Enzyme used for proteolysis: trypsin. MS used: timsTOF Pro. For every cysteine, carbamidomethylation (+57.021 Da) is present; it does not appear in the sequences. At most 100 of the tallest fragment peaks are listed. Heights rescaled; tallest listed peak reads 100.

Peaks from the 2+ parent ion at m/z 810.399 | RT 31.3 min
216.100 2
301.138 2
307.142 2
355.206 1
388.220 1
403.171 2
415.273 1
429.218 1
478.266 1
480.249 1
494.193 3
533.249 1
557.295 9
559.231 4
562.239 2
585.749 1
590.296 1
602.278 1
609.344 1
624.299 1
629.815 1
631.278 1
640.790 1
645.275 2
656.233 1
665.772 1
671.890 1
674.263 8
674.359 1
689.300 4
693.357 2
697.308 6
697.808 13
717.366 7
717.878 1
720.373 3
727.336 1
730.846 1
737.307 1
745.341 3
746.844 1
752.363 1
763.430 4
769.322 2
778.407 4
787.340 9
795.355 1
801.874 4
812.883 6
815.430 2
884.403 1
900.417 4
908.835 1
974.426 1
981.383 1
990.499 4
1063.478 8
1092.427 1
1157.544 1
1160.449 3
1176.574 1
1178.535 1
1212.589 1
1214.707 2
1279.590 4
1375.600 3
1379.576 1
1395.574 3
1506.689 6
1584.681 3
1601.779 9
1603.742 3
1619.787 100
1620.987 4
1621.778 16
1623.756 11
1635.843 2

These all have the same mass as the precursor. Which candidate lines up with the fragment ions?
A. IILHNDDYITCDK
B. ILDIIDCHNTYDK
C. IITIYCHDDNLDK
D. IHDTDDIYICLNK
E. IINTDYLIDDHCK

IINTDYLIDDHCK, choice E. Ion matches (b and y): 2 for A, 2 for B, 2 for C, 1 for D and 11 for E.

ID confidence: 90%
Marked peaks: 307.14 [y2], 557.30 [b5], 559.23 [y4], 631.28 [y10-H2O^2], 656.23 [y5-H2O], 674.26 [y5], 697.31 [y11^2], 745.34 [y12-NH3^2], 769.32 [y6-H2O], 787.34 [y6], 801.87 [precursor-NH3^2], 815.43 [b7-H2O], 900.42 [y7], 1063.48 [y8], 1176.57 [b10], 1178.54 [y9], 1375.60 [y11-H2O], 1506.69 [y12]